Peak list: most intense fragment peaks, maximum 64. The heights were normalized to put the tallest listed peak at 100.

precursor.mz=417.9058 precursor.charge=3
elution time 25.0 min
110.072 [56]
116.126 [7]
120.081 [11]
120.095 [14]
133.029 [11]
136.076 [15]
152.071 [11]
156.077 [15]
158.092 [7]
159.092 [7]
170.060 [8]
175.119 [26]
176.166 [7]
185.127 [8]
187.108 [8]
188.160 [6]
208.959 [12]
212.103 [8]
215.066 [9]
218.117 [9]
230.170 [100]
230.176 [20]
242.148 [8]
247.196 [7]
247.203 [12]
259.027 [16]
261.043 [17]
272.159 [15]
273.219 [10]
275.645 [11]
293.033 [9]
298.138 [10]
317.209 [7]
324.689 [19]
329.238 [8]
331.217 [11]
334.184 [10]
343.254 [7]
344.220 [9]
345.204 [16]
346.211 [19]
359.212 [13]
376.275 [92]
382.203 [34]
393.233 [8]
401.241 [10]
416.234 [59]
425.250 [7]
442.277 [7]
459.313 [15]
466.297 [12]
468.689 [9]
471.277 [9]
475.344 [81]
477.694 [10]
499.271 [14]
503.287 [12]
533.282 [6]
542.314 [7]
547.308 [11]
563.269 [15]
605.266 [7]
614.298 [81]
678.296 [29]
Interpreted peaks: 230.17 whole tag, 376.28 y1, 475.34 y2, 614.30 b4-64, 416.23 b2, 678.30 b4, 563.27 b3, 499.27 b3-64, 359.21 b1, 331.22 a1
Candidate: (tmt)-EGM(ox)DVVK(tmt)
ID confidence: 99%
Mods: a TMT 6/10/11-plex tag on the N-terminus, oxidation on M3 and a TMT 6/10/11-plex tag on K7
Precursor error: +0.8 ppm
Share of listed intensity explained: 43%
From protein: Peptidyl-prolyl cis-trans isomerase F, mitochondrial (PPIF, P30405)
Position in protein: 176-182
Protein's organism: Homo sapiens
Measured neutral mass: 1250.696 Da

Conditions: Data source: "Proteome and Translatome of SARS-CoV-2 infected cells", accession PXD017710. Species sampled: Homo sapiens. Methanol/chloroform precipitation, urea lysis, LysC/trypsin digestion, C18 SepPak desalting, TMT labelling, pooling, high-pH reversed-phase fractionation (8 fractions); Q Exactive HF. Digestion of the proteins employed trypsin. Acquisition: HCD on Q Exactive HF.